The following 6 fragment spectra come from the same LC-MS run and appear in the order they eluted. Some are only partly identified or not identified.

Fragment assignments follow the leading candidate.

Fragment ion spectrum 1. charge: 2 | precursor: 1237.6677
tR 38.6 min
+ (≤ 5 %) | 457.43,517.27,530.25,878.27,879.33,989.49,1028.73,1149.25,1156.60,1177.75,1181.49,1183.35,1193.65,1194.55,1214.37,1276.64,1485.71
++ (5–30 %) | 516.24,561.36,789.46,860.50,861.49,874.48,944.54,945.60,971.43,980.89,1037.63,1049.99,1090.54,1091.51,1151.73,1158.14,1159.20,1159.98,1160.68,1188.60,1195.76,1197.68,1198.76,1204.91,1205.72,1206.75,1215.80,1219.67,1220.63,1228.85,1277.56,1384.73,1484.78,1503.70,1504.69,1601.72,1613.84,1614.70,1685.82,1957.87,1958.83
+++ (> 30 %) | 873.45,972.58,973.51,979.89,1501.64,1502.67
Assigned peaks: 516.24 = b3, 517.27 = b3 13C, 561.36 = y3, 789.46 = y4, 860.50 = y5, 861.49 = y5 13C, 873.45 = b4, 874.48 = b4 13C, 944.54 = a5, 971.43 = y6-H2O, 972.58 = b5, 973.51 = b5 13C, 979.89 = y13^2, 989.49 = y6, 1090.54 = y7, 1197.68 = b8, 1198.76 = b8 13C, 1276.64 = y8, 1484.78 = b10, 1485.71 = b10 13C, 1501.64 = y11, 1613.84 = b11
Putative peptide: [+229.1629]-GNDK[+229.1629]VPGAWTEAC[+125.0477]GQK[+229.1629] at M+1
Estimated confidence: very likely
Other contenders: [+229.1629]-GN[+0.9840]DK[+229.1629]VPGAWTEAC[+125.0477]GQK[+229.1629] - long shot

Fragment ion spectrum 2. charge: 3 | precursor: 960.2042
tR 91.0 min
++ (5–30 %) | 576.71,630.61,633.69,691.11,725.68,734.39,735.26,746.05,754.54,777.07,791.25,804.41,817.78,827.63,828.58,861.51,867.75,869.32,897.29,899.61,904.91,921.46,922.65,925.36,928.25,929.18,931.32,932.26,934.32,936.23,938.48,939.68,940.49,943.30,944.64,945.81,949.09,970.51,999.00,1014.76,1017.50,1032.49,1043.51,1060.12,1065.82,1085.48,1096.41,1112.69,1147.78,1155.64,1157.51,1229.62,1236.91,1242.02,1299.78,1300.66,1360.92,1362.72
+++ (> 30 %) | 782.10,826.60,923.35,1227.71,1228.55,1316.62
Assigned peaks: 691.11 = b11^2, 734.39 = b12^2, 782.10 = b13-H2O^2, 791.25 = b13^2, 826.60 = b14^2, 1017.50 = y10, 1112.69 = y11-H2O, 1227.71 = y12, 1228.55 = y12 13C, 1362.72 = b11-H2O
Putative peptide: [+229.1629]-STLVIAEHANDSLAPITLNTITAAGR
Estimated confidence: likely

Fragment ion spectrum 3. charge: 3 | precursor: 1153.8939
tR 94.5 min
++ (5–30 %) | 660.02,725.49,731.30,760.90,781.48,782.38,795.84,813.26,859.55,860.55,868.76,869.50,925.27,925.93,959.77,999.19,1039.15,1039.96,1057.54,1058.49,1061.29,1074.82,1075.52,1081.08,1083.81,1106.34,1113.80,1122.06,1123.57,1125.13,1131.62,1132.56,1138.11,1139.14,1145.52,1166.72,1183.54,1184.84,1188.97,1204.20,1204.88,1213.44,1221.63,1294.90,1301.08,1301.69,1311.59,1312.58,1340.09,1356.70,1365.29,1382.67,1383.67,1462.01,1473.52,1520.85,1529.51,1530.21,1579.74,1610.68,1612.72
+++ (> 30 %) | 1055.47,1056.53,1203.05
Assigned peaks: 660.02 = b9^2, 725.49 = b10^2, 731.30 = y6, 760.90 = b11^2, 781.48 = b4, 782.38 = b4 13C, 859.55 = y7, 1055.47 = y9, 1056.53 = y9 13C, 1139.14 = b17^2, 1166.72 = y10-NH3, 1183.54 = y10, 1203.05 = b18^2, 1301.08 = b20^2, 1311.59 = y11, 1312.58 = y11 13C, 1340.09 = y23^2, 1365.29 = b21^2, 1382.67 = y12, 1383.67 = y12 13C, 1473.52 = b23^2, 1610.68 = y13
Putative peptide: [+229.1629]-FEFQPHMGDMASQ[+0.9840]LC[+125.0477]AQQPVQSELVQR
Estimated confidence: likely
Other contenders: [+229.1629]-FEFQPHMGDMASQLC[+125.0477]AQQPVQSELVQR at M+1 - long shot

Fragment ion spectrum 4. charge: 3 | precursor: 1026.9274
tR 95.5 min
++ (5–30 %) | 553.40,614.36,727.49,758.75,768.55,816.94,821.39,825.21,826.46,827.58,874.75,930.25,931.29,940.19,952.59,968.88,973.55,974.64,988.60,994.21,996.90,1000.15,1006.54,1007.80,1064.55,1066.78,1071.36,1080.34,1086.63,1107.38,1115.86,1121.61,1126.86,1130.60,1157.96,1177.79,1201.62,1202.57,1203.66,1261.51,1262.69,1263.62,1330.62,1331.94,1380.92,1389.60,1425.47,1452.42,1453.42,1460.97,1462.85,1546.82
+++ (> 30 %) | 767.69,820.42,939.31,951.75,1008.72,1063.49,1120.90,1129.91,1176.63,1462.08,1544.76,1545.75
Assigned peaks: 553.40 = y4, 614.36 = b4, 727.49 = b5, 767.69 = y12^2, 820.42 = y7, 821.39 = y7 13C, 825.21 = y13^2, 826.46 = b6, 827.58 = b6 13C, 874.75 = y14^2, 939.31 = y15^2, 951.75 = b13^2, 973.55 = b7, 988.60 = y9-H2O, 996.90 = y16^2, 1006.54 = y9, 1063.49 = y10, 1064.55 = y10 13C, 1080.34 = b16^2, 1086.63 = b8, 1126.86 = y18^2, 1129.91 = b17^2, 1176.63 = y11, 1177.79 = y11 13C, 1201.62 = b9, 1202.57 = b9 13C, 1261.51 = y21^2, 1263.62 = b20^2, 1330.62 = b10, 1331.94 = b21^2, 1452.42 = b23^2, 1544.76 = b12, 1545.75 = b12 13C
Putative peptide: [+229.1629]-AQQGIVFLDEVDK[+229.1629]IGSVPGIHQLR at M+1
Estimated confidence: near certain

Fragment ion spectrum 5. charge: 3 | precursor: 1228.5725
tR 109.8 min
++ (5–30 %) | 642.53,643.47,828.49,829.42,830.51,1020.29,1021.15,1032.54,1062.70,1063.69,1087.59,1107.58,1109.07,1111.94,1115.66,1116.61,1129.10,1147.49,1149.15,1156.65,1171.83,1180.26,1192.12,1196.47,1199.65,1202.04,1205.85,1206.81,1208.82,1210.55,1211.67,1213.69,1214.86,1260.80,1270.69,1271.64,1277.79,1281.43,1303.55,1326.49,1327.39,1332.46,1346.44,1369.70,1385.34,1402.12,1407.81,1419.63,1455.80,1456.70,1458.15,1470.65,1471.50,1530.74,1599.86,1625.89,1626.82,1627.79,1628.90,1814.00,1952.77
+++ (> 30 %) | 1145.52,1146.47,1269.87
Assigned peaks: 1020.29 = y15^2, 1032.54 = b6, 1063.69 = y16^2, 1145.52 = b7, 1146.47 = b7 13C, 1156.65 = y18^2, 1260.80 = y20-H2O^2, 1269.87 = y20^2, 1326.49 = y21^2, 1407.81 = y22^2, 1470.65 = b10, 1626.82 = b12-H2O, 1627.79 = b12-NH3, 1628.90 = b12-NH3 13C
Putative peptide: [+229.1629]-NC[+125.0477]EAPYIPEVSSPTDTSNFDVDDDC[+125.0477]LK[+229.1629] at M+1
Estimated confidence: likely
Other contenders: [+229.1629]-NC[+125.0477]EAPYIPEVSSPTDTSN[+0.9840]FDVDDDC[+125.0477]LK[+229.1629] - long shot

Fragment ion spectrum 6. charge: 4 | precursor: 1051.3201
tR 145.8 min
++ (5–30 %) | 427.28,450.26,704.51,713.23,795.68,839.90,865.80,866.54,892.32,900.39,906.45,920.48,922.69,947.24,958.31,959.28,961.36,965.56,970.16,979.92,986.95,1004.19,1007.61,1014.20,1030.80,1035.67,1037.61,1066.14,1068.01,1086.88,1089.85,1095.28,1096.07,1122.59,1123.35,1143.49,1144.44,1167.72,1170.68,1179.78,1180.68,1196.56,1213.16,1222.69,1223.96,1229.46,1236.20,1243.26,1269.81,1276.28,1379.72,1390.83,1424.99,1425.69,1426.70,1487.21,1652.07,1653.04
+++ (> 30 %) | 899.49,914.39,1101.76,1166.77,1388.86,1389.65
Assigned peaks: 450.26 = y5^2, 899.49 = y5, 900.39 = y5 13C, 958.31 = b16^2, 965.56 = b8, 1066.14 = b18^2, 1086.88 = y16^2, 1144.44 = y17^2, 1166.77 = b20^2, 1179.78 = y18^2, 1229.46 = y9, 1236.20 = y19^2, 1379.72 = b22-H2O^2, 1388.86 = b22^2, 1425.69 = y11, 1426.70 = y11 13C, 1487.21 = b24^2, 1652.07 = b28^2
Putative peptide: [+229.1629]-LGLPIGQGGFGC[+125.0477]IYLADTNSSK[+229.1629]PVGSDAPC[+125.0477]VVK[+229.1629] at M+1
Estimated confidence: very likely

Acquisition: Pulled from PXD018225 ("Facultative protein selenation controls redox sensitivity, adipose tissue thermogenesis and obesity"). The analysed material came from Mus musculus. Digestion was done with trypsin. Peptides were fragmented with CID and the spectra were recorded on LTQ Orbitrap Velos. Fragment masses are of low resolution, good to about 0.5 m/z.